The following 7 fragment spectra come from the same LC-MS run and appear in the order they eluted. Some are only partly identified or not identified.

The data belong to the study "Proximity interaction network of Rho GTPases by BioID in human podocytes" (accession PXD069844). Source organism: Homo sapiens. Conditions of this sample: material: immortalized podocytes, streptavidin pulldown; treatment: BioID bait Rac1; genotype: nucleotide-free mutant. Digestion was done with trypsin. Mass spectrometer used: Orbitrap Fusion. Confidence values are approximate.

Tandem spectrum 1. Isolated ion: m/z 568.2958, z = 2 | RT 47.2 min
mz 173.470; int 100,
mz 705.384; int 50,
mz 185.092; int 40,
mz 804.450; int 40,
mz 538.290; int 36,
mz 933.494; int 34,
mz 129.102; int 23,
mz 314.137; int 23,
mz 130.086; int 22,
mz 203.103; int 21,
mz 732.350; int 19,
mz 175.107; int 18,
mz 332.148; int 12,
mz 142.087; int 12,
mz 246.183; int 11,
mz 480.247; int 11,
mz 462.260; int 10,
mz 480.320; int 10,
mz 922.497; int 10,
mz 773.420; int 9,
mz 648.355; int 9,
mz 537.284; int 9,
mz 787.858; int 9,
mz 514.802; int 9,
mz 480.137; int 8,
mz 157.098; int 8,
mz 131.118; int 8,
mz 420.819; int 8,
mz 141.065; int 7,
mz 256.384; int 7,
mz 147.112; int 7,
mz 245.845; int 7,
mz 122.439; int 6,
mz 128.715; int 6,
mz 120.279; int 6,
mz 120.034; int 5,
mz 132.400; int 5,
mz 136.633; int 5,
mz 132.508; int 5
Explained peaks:
147.112,y1
246.183,y2
462.260,y4
648.355,y6
705.384,y7
804.450,y8
933.494,y9
203.103,b2
332.148,b3
129.102,y1-H2O
130.086,y1-NH3
185.092,b2-H2O
314.137,b3-H2O
175.107,a2
157.098,int. VG
Proposed sequence: TTEVGSVSEVK, confident
Modifications: none
Error: +0.2 ppm
Intensity explained: 51%
Neutral mass: 1134.577 Da
Order taken from the database: S6-V7, S8-E9

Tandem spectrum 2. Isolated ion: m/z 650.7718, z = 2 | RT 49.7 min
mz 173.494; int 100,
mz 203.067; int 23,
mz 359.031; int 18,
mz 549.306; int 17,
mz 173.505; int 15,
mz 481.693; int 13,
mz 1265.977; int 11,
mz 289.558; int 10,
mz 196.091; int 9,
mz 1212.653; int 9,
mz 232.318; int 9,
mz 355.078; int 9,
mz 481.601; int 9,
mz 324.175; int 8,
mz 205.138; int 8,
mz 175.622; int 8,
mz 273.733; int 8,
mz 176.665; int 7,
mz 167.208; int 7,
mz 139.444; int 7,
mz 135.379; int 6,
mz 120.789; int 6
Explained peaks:
549.306,y5
203.067,b2
Proposed sequence: SDEGESM[Oxidation]PTFGK, tentative
Neutral mass: 1299.529 Da

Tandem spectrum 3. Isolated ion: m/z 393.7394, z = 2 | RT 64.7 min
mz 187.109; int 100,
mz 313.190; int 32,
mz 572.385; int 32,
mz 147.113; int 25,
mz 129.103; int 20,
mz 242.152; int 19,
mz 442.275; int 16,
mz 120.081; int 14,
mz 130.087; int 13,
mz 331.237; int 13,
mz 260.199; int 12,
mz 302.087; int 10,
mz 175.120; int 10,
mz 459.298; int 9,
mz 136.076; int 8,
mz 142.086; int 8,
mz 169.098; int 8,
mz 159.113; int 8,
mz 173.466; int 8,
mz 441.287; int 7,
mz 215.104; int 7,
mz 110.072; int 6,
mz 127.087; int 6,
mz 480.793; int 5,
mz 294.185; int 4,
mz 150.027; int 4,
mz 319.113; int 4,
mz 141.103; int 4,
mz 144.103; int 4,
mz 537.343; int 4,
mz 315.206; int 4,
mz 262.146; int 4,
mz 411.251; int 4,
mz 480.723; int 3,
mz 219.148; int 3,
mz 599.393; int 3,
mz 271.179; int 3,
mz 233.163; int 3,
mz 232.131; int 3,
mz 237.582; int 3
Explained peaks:
147.113,y1
260.199,y2
331.237,y3
459.298,y4
572.385,y5
215.104,b2
129.103,y1-H2O
130.087,y1-NH3
441.287,y4-H2O
442.275,y4-NH3
187.109,a2
242.152,int. IQ
313.190,int. IQA
Proposed sequence: DVIQAIK, confident
Modifications: none
Error: -0.6 ppm
Intensity explained: 67%
Neutral mass: 785.464 Da
Order taken from the database: D1-V2

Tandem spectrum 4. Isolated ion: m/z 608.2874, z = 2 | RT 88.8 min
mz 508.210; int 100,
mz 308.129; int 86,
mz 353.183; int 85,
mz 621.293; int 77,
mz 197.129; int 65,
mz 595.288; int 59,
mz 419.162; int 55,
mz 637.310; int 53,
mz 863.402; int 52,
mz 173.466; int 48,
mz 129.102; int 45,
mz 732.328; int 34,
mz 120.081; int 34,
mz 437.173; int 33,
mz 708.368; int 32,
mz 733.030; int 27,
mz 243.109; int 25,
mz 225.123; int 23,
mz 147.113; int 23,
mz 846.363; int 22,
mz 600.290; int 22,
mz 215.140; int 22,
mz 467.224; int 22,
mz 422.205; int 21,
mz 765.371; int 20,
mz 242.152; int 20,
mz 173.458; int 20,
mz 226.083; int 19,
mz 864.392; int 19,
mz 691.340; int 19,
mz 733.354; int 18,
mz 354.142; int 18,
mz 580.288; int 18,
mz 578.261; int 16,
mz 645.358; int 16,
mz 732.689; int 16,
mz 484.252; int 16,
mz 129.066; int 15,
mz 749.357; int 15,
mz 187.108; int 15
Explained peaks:
147.113,y1
308.129,y2
437.173,y3
508.210,y4
621.293,y5
749.357,y6
863.402,y7
225.123,b2
353.183,b3
467.224,b4
595.288,b5
708.368,b6
129.102,y1-H2O
419.162,y3-H2O
732.328,y6-NH3
846.363,y7-NH3
578.261,b5-NH3
691.340,b6-NH3
197.129,a2
242.152,int. LQ
243.109,int. QN
484.252,int. LQNQ
Proposed sequence: [Gln->pyro-Glu]-QLQNQLAEC[Carboxymethyl]K, confident
Modifications: cyclisation to pyroglutamate on the N-terminus and carboxymethylation on C9
Error: +0.1 ppm
Intensity explained: 69%
Neutral mass: 1214.560 Da
Order taken from the database: Q1-L2

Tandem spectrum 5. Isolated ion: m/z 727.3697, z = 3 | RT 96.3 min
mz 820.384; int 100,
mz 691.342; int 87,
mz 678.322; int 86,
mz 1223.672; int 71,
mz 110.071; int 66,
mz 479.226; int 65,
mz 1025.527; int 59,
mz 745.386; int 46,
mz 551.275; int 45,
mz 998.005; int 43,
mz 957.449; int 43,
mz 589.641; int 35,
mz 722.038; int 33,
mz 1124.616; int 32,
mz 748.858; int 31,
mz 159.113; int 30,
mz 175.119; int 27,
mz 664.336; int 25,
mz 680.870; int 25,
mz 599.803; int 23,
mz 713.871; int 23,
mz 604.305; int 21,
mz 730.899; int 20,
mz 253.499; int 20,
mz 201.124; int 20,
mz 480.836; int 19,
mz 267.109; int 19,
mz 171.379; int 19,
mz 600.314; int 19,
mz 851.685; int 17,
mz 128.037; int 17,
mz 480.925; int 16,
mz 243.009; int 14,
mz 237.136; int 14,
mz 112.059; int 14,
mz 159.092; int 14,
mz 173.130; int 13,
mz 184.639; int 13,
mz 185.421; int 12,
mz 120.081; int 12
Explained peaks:
175.119,y1
604.305,y6
691.342,y7
820.384,y8
957.449,y9
479.226,y9^2
748.858,y14^2
1025.527,b9
1124.616,b10
1223.672,b11
680.870,b12^2
745.386,b13^2
159.113,a2
173.130,int. SL-CO
201.124,int. SL
237.136,int. VH
267.109,int. HE
110.071,imm H
Proposed sequence: SVIDLRPEDVVHESGSLGDR, fairly confident
Modifications: none
Error: +0.2 ppm
Intensity explained: 59%
Neutral mass: 2179.087 Da
Order taken from the database: S1-R6, P7-D9, G15-D19

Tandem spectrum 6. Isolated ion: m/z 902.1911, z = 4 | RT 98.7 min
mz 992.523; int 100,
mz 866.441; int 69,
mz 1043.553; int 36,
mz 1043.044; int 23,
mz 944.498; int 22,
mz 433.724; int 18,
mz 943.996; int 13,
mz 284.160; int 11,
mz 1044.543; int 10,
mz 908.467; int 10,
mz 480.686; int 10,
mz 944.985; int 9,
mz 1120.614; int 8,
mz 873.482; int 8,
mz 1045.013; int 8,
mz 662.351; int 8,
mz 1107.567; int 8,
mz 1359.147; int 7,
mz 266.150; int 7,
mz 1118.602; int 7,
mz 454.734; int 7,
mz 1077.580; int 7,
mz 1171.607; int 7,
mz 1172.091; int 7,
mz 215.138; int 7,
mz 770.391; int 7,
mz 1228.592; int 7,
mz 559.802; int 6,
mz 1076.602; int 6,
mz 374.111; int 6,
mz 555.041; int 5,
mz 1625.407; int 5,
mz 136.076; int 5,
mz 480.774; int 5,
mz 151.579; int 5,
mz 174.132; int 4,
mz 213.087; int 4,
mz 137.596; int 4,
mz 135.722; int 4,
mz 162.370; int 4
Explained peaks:
866.441,y7
433.724,y7^2
943.996,y16^2
992.523,y17^2
1043.044,y18^2
1171.607,y20^2
215.138,b2
284.160,b3-H2O
136.076,imm Y
944.498,y16^2 iso1
1043.553,y18^2 iso1
Proposed sequence: ITSVSTGNLC[Carboxymethyl]TEEQTPPPRPEAYPIPTQTYTR, tentative
Neutral mass: 3604.735 Da

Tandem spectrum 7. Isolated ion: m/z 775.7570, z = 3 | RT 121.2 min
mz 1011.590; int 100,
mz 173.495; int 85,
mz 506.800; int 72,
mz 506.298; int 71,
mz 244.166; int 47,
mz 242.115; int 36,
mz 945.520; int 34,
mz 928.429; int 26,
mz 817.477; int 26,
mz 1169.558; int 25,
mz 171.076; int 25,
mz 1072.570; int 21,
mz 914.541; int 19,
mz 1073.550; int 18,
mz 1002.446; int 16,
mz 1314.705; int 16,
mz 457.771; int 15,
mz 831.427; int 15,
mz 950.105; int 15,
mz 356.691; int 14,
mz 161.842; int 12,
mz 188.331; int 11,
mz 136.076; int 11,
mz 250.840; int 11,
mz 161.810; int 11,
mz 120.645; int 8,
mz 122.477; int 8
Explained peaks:
817.477,y7
914.541,y8
457.771,y8^2
1011.590,y9
506.298,y9^2
171.076,b2
242.115,b3
831.427,b9
1072.570,b11
1314.705,b13
506.800,y9^2 iso1
Proposed sequence: [Acetyl]-AGAQPGVHALQLEPPTVVETLR, fairly confident
Modifications: acetylation on the N-terminus
Error: +0.1 ppm
Intensity explained: 54%
Neutral mass: 2324.249 Da
Order taken from the database: A1-G2, Q4-A9, L10-Q11, L12-E13, T16-R22